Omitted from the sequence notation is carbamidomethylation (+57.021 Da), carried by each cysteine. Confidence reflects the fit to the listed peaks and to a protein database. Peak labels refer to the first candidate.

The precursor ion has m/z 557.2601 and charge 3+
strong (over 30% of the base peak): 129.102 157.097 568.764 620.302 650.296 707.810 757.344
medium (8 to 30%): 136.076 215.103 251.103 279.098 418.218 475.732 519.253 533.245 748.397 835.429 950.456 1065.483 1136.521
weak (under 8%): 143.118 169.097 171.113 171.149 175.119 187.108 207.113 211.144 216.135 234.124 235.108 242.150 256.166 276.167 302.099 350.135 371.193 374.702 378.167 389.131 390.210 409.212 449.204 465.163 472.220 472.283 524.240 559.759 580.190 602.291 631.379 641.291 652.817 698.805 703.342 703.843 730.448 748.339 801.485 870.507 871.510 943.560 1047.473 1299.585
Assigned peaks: 175.119 y1 +R, 276.167 y2 +T, 390.210 y3 +N, 519.253 y4 +E, 620.302 y5 +T, 748.397 y6 +K, 374.702 y6^2, 835.429 y7 +S, 418.218 y7^2, 950.456 y8 +D, 475.732 y8^2, 1065.483 y9 +D, 533.245 y9^2, 1136.521 y10 +A, 568.764 y10^2, 1299.585 y11 +Y, 650.296 y11^2, 707.810 y12^2 +D, 757.344 y13^2 +V, 157.097 b2 +GV, 256.166 b3 +V, 371.193 b4 +D, 748.339 b14^2, 602.291 y5-H2O, 409.212 y7-H2O^2, 1047.473 y9-H2O, 524.240 y9-H2O^2, 559.759 y10-H2O^2, 641.291 y11-H2O^2, 698.805 y12-H2O^2, 129.102 a2, 187.108 int(VD-CO), 207.113 int(YA-CO), 215.103 int(VD), 216.135 int(SK), 235.108 int(YA), 251.103 int(DY-CO), 279.098 int(DY), 302.099 int(ADD), 350.135 int(DYA), 378.167 int(VDY), 389.131 int(ADDS), 449.204 int(VDYA), 465.163 int(DYAD), 136.076 imm. Y
Peptide call: GVVDYADDSKTENTR - confident
Mods: none
Error: -0.4 ppm
Intensity explained: 93%
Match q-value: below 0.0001
Protein's organism: Sulfurospirillum multivorans
Measured neutral mass: 1668.758 Da
Residues whose order the peaks leave open: G1-V2

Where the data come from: Species in the dataset: Sulfurospirillum multivorans and Sulfurospirillum cavolei NBRC 109482. Cells lysed by bead mill; crude extract run briefly into SDS gel, band excised, reduced, alkylated, trypsin digested, ZipTip desalted; nano-LC C18 90 min gradient, Orbitrap Fusion DDA with HCD. Experimental condition: material: cells; extract: crude extract, short SDS gel cleanup. Digestion of the proteins employed trypsin. Peptides were fragmented with HCD and the spectra were recorded on Orbitrap Fusion.